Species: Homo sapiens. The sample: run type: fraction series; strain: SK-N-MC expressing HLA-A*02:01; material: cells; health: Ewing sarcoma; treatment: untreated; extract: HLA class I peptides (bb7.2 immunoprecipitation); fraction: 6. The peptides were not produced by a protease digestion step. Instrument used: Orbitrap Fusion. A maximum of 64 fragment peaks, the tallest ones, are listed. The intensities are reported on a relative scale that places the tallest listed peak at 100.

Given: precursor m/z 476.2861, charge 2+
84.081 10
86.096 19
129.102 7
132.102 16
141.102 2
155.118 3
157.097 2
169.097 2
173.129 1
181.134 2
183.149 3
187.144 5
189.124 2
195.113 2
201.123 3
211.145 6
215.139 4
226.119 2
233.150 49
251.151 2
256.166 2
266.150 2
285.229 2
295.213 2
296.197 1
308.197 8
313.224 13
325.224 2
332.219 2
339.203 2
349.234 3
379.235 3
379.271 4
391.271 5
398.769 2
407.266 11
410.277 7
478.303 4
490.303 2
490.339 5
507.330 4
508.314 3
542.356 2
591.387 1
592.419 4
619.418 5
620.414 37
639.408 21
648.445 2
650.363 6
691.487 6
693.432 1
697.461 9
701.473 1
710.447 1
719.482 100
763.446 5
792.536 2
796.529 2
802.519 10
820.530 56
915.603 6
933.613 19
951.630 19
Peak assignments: 132.10 y1 | 189.12 y2 | 215.14 b2 | 650.36 b6 | 763.45 b7 | 187.14 a2 | 86.10 immonium L/I
Leading candidate: TILGHQIGL
Conf.: toss-up
Measured neutral mass: 950.558 Da
Further peaks fit a co-eluting peptide: KLAPPLVTL (2+), giving 233.15 y2 | 313.22 b3 | 332.22 y3 | 410.28 b4 | 507.33 b5 | 542.36 y5 | 620.41 b6 | 639.41 y6 | 710.45 y7 | 719.48 b7 | 820.53 b8